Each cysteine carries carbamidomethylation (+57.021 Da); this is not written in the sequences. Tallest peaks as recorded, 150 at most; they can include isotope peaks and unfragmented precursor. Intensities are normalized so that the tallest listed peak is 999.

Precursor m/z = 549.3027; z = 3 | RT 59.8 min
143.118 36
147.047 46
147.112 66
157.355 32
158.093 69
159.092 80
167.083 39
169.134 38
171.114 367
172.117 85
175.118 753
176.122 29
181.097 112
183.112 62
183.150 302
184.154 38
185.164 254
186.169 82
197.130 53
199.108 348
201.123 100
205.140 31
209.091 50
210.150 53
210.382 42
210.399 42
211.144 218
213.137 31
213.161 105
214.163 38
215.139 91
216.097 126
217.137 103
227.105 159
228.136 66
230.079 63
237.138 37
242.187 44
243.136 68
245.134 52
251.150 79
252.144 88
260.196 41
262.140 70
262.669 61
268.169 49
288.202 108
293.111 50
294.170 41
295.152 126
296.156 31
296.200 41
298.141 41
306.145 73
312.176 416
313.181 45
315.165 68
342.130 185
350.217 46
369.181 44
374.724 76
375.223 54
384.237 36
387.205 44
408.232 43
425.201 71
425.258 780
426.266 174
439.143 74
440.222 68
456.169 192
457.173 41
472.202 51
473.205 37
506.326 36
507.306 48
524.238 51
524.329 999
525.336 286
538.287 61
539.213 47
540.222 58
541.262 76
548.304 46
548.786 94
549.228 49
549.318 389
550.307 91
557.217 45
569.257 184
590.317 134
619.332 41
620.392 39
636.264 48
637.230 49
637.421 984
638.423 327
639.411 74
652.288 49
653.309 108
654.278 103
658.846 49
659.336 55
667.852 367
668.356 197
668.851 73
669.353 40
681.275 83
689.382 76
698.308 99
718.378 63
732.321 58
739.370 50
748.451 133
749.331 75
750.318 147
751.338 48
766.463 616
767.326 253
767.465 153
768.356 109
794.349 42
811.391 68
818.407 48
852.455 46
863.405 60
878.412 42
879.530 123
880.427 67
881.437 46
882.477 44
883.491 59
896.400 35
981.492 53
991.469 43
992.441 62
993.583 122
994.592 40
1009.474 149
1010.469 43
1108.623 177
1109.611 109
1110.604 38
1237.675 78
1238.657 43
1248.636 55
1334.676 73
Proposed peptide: LPTPEDNLEIVLHR [0.99]
Theoretical neutral mass: 1644.8835 Da; Error: +1.7 ppm; Explained intensity: 66%; Source protein: Glycodelin (PAEP, P09466); Taxon: Homo sapiens; Neutral mass: 1644.886 Da; Termini: one end was not made by the enzyme; Order not fixed by the main ion series: L1-P2
Fragment annotation: 175.12 y1 +R, 312.18 y2 +H, 425.26 y3 +L, 213.14 y3 2+, 524.33 y4 +V, 262.67 y4 2+, 637.42 y5 +I, 766.46 y6 +E, 879.53 y7 +L, 993.58 y8 +N, 1108.62 y9 +D, 1237.68 y10 +E, 619.33 y10 2+, 1334.68 y11 +P, 667.85 y11 2+, 718.38 y12 2+ +T, 211.14 b2 +LP, 538.29 b5 +TPE, 653.31 b6 +D, 880.43 b8 +NL, 1009.47 b9 +E, 158.09 y1-NH3, 295.15 y2-NH3, 408.23 y3-NH3, 507.31 y4-NH3, 620.39 y5-NH3, 748.45 y6-H2O, 374.72 y6-H2O 2+, 658.85 y11-H2O 2+, 659.34 y11-NH3 2+, 749.33 b7-H2O, 750.32 b7-NH3, 863.41 b8-NH3, 991.47 b9-H2O, 992.44 b9-NH3, 183.15 a2, 981.49 a9, 171.11 int. PT-CO, 181.10 int. PT-H2O, 185.16 int. IV-CO, 199.11 int. PT, 213.16 int. IV, 251.15 int. LH, 342.13 int. PED, 350.22 int. VLH, 425.20 int. PTPE, 456.17 int. PEDN, 472.20 int. EDNL, 569.26 int. PEDNL, 172.12 int. PT-CO 13C, 176.12 y1 13C, 184.15 a2 13C, 186.17 int. IV-CO 13C, 214.16 int. IV 13C, 296.16 y2-NH3 13C, 313.18 y2 13C, 375.22 y6-H2O 2+ 13C, 457.17 int. PEDN 13C, 525.34 y4 13C, 638.42 y5 13C, 668.36 y11 2+ 13C, 767.47 y6 13C, 881.44 b8 13C, 994.59 y8 13C, 1010.47 b9 13C

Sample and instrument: The analysed material came from Homo sapiens. The study compares the proteome of whole ejaculate with the proteomes of seminal plasma and spermatozoa separated from the same ejaculate. The aim is to judge whether ejaculate can serve as a simple specimen for protein markers of male fertility. Semen came from three healthy normozoospermic fertile donors; each fraction was measured by label-free shotgun proteomics with technical replicate injections. The sample: material: seminal plasma; clinical group: healthy normozoospermic fertile. The peptides result from digestion with trypsin. Instrument of acquisition: Q Exactive HF.